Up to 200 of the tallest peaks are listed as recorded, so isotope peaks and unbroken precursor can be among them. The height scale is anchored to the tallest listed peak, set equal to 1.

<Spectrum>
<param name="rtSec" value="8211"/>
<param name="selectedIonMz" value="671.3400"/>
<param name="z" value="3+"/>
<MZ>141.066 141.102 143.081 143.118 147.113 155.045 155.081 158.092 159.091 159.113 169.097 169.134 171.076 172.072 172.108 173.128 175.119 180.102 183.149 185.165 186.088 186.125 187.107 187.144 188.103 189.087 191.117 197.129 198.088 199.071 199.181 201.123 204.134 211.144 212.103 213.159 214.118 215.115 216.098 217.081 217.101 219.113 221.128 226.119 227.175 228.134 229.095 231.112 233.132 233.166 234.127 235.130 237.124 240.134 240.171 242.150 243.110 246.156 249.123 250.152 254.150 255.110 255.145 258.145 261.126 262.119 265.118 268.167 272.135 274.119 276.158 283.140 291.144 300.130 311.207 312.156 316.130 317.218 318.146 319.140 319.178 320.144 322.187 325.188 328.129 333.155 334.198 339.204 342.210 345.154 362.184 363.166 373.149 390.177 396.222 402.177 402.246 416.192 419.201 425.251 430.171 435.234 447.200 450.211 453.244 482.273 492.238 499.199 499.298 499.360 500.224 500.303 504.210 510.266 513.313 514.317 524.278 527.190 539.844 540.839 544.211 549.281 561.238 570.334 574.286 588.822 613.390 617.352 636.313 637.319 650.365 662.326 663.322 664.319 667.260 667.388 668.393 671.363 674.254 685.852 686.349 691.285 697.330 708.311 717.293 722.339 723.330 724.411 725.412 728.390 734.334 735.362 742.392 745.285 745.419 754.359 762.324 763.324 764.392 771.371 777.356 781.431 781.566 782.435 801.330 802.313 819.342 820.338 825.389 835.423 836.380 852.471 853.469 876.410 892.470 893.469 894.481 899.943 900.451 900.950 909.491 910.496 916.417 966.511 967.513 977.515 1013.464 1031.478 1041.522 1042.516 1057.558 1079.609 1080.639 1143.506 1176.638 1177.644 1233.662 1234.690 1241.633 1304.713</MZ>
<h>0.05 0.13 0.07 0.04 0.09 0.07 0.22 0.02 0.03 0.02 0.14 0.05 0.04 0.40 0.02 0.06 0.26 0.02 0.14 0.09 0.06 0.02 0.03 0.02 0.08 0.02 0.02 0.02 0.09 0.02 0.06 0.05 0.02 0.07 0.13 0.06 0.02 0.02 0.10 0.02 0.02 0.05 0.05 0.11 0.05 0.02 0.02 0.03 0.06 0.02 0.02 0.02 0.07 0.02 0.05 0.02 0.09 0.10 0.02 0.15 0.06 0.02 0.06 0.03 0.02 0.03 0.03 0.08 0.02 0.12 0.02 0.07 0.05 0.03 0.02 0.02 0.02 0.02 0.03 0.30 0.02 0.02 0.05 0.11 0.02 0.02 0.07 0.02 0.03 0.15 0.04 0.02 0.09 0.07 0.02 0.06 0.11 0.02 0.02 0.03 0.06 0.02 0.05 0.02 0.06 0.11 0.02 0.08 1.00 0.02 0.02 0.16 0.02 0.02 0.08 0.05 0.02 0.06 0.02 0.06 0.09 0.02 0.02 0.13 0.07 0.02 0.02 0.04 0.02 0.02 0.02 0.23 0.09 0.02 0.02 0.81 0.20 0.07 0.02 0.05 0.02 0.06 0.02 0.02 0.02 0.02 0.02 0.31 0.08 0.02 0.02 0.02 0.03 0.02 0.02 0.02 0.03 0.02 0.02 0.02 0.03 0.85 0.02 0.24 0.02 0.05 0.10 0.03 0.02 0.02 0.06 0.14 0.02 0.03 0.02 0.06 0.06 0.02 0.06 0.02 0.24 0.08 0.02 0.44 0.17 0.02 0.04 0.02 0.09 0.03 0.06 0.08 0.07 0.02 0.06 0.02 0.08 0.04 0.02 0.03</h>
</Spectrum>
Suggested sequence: GNFAGNFAGPLGGAGGPAPGVAR (99%)
Molecular formula: C89H134N28O26
Precursor mass error: -2.1 ppm
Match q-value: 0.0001
Protein's organism: Taeniopygia guttata
Precursor neutral mass: 2010.998 Da
Residues whose order the peaks leave open: G1-N2, P10-L11, G20-V21
Ions assigned: 175.12 [y1] | 246.16 [y2] | 402.25 [y4] | 499.30 [y5] | 250.15 [y5²⁺] | 570.33 [y6] | 667.39 [y7] | 334.20 [y7²⁺] | 724.41 [y8] | 781.43 [y9] | 852.47 [y10] | 909.49 [y11] | 966.51 [y12] | 1176.64 [y14] | 588.82 [y14²⁺] | 1233.66 [y15] | 1304.71 [y16] | 172.07 [b2] | 319.14 [b3] | 390.18 [b4] | 447.20 [b5] | 561.24 [b6] | 708.31 [b7] | 158.09 [y1-NH3] | 482.27 [y5-NH3] | 650.37 [y7-NH3] | 892.47 [y11-NH3] | 155.05 [b2-NH3] | 373.15 [b4-NH3] | 430.17 [b5-NH3] | 544.21 [b6-NH3] | 691.29 [b7-NH3] | 762.32 [b8-NH3] | 819.34 [b9-NH3] | 291.14 [a3] | 362.18 [a4] | 419.20 [a5] | 141.10 [int PA-CO] | 155.08 [int GP] | 169.10 [int PA] | 183.15 [int PL-CO] | 186.09 [int GGA] | 191.12 [int FA-CO] | 211.14 [int PL] | 212.10 [int GGP] | 219.11 [int FA] | 226.12 [int AGP] | 228.13 [int LGG] | 243.11 [int AGN] | 254.15 [int PGV] | 262.12 [int NF] | 268.17 [int GPL] | 283.14 [int AGGP] | 325.19 [int GPLG] | 333.16 [int NFA] | 339.20 [int AGPL] | 396.22 [int PLGGA] | 453.24 [int PLGGAG] | 320.14 [b3 13C] | 500.30 [y5 13C] | 668.39 [y7 13C] | 725.41 [y8 13C] | 763.32 [b8-NH3 13C] | 782.44 [y9 13C] | 820.34 [b9-NH3 13C] | 853.47 [y10 13C] | 910.50 [y11 13C] | 967.51 [y12 13C] | 1177.64 [y14 13C]

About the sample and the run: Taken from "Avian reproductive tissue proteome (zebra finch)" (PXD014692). The biological source of the sample is Taeniopygia guttata. Sample details: run type: fraction series; extract: RIPA buffer protein extract, SDS-PAGE in-gel tryptic digest. The digesting enzyme was trypsin. Tandem mass spectra were obtained on Q Exactive by means of HCD fragmentation.